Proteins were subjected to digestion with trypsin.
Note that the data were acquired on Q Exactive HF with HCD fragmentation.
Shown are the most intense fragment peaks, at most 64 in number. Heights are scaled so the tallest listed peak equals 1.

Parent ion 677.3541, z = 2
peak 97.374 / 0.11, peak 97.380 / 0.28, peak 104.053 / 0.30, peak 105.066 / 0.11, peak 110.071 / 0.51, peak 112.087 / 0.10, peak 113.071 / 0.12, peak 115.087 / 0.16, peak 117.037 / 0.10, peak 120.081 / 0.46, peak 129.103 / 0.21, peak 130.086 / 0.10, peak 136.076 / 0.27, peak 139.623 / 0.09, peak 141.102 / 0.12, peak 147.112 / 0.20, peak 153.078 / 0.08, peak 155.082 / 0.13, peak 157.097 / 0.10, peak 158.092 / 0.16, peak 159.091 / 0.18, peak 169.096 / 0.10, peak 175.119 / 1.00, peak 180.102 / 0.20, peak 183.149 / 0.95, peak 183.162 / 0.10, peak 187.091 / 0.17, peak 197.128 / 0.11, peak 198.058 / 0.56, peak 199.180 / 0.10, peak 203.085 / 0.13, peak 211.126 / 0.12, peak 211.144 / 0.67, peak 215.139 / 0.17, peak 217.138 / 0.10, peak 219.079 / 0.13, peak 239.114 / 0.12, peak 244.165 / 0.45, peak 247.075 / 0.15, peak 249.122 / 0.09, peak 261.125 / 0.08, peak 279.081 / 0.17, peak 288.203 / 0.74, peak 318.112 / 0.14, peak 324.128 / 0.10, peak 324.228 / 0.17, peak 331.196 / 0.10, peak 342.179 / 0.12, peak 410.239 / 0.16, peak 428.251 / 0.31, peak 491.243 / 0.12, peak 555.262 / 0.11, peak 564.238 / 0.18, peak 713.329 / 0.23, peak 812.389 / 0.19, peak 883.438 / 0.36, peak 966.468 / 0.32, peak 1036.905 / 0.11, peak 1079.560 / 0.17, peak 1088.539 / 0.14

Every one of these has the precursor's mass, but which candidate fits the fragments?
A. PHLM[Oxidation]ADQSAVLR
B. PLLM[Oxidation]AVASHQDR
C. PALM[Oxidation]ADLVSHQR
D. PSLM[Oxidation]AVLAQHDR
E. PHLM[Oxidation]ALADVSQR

Final answer: B, PLLM[Oxidation]AVASHQDR. Matched b and y ions stand at 2 for A, 6 for B, 2 for C, 2 for D and 1 for E.

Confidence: very strong
Identified fragments: 175.119 y1; 555.262 y4; 713.329 y6; 883.438 y8; 211.144 b2; 324.228 b3; 158.092 y1-NH3; 1079.560 y10-CH4SO; 183.149 a2; 104.053 imm M; 110.071 imm H; 112.087 imm R-NH3